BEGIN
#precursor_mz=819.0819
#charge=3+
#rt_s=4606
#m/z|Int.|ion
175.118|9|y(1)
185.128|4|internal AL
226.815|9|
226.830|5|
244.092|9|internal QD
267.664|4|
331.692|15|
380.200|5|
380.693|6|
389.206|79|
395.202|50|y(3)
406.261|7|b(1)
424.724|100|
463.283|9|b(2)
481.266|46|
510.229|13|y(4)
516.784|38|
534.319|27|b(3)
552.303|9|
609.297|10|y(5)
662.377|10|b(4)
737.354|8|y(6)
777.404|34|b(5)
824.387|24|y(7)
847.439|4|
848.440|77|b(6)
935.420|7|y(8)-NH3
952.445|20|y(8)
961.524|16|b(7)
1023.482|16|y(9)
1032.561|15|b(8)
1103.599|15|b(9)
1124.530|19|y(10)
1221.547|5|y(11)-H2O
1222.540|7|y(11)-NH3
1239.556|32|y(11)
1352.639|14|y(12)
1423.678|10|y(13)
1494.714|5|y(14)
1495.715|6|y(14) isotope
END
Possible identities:
- [TMTpro]-TGAQDALAAIDTAQSQVN[Deamidated]GYR, very strong, 99%
Mods: a TMTpro tag on the N-terminus and deamidation on N18
Error: -3.0 ppm
Stretches of unproven order: G19-Y20

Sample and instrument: The proteins underwent trypsin digestion. Instrument: Orbitrap Fusion Lumos.